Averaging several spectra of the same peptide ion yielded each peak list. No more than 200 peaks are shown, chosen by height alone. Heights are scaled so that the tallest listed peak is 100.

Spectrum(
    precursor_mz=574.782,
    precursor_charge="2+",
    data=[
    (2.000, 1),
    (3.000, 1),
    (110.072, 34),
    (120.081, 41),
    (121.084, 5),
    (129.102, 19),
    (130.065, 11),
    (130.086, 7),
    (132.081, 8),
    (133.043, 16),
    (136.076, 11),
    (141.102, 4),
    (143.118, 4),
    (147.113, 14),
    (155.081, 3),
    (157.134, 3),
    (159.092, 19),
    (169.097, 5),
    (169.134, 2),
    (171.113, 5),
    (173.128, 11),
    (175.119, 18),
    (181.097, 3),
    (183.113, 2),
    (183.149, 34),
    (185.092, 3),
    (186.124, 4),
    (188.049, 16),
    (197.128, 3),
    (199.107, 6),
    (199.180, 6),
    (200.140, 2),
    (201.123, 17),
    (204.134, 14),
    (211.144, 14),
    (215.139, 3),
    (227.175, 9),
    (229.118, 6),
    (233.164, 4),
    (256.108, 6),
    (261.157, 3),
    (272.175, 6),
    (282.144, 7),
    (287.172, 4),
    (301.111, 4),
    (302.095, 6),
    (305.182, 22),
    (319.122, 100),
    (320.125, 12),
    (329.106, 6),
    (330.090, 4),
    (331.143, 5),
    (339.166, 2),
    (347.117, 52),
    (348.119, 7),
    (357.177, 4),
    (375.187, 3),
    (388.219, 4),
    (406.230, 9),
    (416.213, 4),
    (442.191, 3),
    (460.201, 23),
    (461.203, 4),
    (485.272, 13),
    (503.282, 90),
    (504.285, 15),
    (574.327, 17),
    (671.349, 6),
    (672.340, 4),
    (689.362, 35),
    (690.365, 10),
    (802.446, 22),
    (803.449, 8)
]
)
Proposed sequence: C[Carbamidomethyl]WLWPTTGK
Conf.: near certain
Lower-ranked matches: n/a
Modified residues: carbamidomethylation on C1
Share of listed intensity explained: 62%
Species: Escherichia coli
Fragment assignments: y1-H2O (129.102), y1-NH3 (130.086), a1 (133.043), y1 (147.113), imm W (159.092), int(PT-CO) (171.113), int(PT-H2O) (181.097), y2-H2O (186.124), int(PT) (199.107), y2 (204.134), y3-H2O (287.172), y3 (305.182), a2 (319.122), a2 isotope (320.125), b2-H2O (329.106), b2 (347.117), b2 isotope (348.119), int(PTTG) (357.177), y4-H2O (388.219), y4 (406.230), b3-H2O (442.191), b3 (460.201), b3 isotope (461.203), y5-H2O (485.272), y5 (503.282), y5 isotope (504.285), y6-H2O (671.349), y6-NH3 (672.340), y6 (689.362), y6 isotope (690.365), y7 (802.446), y7 isotope (803.449)

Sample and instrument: Sample origin: Escherichia coli. Frag. method: HCD.